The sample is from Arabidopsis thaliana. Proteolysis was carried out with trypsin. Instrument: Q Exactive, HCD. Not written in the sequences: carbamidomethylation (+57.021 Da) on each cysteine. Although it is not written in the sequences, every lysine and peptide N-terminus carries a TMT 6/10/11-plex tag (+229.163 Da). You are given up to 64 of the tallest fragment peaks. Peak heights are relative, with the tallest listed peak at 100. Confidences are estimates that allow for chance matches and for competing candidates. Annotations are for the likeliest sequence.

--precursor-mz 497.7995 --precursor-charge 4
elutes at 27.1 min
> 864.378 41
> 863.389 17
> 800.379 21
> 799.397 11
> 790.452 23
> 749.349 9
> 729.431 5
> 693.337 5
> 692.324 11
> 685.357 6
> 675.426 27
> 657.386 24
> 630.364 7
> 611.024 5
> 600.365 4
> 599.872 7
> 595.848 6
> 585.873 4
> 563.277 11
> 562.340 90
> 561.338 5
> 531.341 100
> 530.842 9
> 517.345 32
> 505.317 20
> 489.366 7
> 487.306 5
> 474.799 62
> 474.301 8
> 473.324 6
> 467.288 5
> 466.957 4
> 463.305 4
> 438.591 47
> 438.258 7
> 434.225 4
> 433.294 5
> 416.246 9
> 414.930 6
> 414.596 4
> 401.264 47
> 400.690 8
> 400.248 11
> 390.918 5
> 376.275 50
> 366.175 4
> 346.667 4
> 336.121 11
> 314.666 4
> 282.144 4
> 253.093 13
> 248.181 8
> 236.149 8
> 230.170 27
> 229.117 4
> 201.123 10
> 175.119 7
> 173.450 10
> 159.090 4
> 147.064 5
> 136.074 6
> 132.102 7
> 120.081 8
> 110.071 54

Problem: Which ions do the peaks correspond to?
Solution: 376.275 (y1); 505.317 (y2); 562.340 (y3); 675.426 (y4); 790.452 (y5); 401.264 (b3++); 474.799 (b4++); 531.341 (b5++); 599.872 (b6++); 400.248 (b6+++); 657.386 (b7++); 438.591 (b7+++); 487.306 (y2-H2O); 201.123 (int(DI-CO)); 229.117 (int(DI)); 253.093 (int(HD)); 366.175 (int(IHD)); 110.071 (imm H); 120.081 (imm F); 230.170 (tag ion)

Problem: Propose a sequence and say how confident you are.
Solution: VKDFIHDIGEK
Match probability: 99%

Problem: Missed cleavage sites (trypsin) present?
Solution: 1 left uncut: after K2.

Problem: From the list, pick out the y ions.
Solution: y1, y2, y3, y4 and y5.

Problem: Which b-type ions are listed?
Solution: b3, b4, b5, b6 and b7.